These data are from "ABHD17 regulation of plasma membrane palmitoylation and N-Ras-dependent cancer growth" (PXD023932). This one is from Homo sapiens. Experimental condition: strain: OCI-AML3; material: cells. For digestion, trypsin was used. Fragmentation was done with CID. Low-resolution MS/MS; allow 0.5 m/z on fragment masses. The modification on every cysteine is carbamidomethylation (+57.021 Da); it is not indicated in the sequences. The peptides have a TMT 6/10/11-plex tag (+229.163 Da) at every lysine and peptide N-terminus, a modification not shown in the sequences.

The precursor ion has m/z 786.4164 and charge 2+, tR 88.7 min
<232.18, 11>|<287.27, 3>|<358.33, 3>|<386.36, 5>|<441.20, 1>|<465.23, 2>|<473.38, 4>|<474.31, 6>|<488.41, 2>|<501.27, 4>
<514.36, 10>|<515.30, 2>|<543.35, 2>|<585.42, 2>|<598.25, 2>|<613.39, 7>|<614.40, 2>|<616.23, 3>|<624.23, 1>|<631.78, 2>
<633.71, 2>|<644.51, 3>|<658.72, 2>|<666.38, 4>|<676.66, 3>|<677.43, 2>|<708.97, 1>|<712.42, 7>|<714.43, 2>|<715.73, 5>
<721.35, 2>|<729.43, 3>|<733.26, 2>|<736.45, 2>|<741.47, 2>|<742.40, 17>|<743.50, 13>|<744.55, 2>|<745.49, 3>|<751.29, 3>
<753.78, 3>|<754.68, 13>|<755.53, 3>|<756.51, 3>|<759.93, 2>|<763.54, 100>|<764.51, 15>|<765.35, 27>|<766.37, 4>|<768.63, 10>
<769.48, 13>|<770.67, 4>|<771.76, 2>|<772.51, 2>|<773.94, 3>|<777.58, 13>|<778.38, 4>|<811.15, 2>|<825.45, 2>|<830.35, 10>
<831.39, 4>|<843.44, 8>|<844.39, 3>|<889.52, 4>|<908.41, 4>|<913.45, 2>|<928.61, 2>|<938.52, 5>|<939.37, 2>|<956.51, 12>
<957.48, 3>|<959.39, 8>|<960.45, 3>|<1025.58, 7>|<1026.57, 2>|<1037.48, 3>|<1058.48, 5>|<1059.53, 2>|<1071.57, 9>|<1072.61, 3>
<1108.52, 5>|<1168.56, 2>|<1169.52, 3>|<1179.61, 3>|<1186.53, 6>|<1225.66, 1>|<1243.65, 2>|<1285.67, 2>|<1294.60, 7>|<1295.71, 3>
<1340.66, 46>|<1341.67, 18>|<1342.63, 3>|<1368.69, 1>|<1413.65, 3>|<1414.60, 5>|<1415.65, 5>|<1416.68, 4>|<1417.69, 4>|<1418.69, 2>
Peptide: GVQVETIS(+27.99)PGDGR (90%)
Chemical formula: C63[13C]4H111N18[15N]O24
Monoisotopic mass: 1570.8154 Da
Bonds covered: 10 of 12
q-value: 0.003
From protein: Peptidyl-prolyl cis-trans isomerase FKBP1A (FKBP1A, P62942)
Organism: Homo sapiens
Precursor neutral mass: 1570.818 Da
Residues whose order the peaks leave open: P9-G10, G12-R13
Ion assignments: 232.18 [y2], 287.27 [b1], 358.33 [a2], 386.36 [b2], 501.27 [y5], 514.36 [b3], 515.30 [b3 M+1], 598.25 [y6-H2O], 613.39 [b4], 614.40 [b4 M+1], 616.23 [y6], 729.43 [y7], 742.40 [b5], 777.58 [precursor-H2O++], 825.45 [b6-H2O], 830.35 [y8], 831.39 [y8 M+1], 843.44 [b6], 844.39 [b6 M+1], 938.52 [b7-H2O], 939.37 [b7-H2O M+1], 956.51 [b7], 957.48 [b7 M+1], 959.39 [y9], 960.45 [y9 M+1], 1058.48 [y10], 1059.53 [y10 M+1], 1071.57 [b8], 1072.61 [b8 M+1], 1169.52 [y11-NH3], 1186.53 [y11], 1225.66 [b10], 1340.66 [b11], 1341.67 [b11 M+1]